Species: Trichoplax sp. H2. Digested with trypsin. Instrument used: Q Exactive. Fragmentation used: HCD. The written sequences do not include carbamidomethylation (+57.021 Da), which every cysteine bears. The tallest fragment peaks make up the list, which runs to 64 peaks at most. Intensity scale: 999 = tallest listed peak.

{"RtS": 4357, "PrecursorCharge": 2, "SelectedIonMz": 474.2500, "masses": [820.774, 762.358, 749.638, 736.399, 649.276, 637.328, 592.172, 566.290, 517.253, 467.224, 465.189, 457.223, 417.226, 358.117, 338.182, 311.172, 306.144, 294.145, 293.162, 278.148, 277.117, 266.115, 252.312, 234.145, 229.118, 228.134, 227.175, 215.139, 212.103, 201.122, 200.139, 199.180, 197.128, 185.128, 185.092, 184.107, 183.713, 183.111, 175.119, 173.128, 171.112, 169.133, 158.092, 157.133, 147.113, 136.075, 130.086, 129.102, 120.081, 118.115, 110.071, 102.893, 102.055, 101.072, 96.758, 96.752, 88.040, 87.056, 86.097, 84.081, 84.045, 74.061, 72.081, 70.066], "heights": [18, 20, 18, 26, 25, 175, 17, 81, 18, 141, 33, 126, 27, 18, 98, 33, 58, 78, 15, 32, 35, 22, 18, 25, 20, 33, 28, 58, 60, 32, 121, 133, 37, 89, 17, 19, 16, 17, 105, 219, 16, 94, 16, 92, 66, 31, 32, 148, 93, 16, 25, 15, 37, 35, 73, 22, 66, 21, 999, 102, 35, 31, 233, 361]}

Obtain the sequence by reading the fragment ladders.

At charge 2+, a precursor m/z of 474.2500 gives a neutral mass of 946.485 Da.

y series (read from the C-terminus; start 19.018, water plus a proton):
y1 175.119: +156.101 = R
y2 338.182: +163.063 = Y
y3 467.224: +129.042 = E
y4 566.290: +99.066 = V
y5 637.328: +71.038 = A
y6 736.399: +99.071 = V
From the last y ion to the intact peptide (MH+): 211.09 = a mass that would fit N + P

The b ions, taken from the N-terminus, build up from a proton (1.007):
b2 212.103: +211.096 = a mass that would fit N + P
b3 311.172: +99.069 = V

From these steps alone: <211.096>VAVEYR.

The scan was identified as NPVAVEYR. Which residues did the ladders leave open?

- NP: calculated 211.096, observed 211.096
Calculated mass 946.487 Da; observed 946.485 Da.

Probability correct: 99%
Annotation:
70.066 → imm(P)
72.081 → imm(V)
637.328 → y5
467.224 → y3
175.119 → y1
338.182 → y2
566.290 → y4
294.145 → b3-NH3
212.103 → b2
102.055 → imm(E)
84.045 → imm(E-H2O)
311.172 → b3
136.075 → imm(Y)
417.226 → y7^2
736.399 → y6
87.056 → a1
184.107 → a2
158.092 → y1-NH3
293.162 → b3-H2O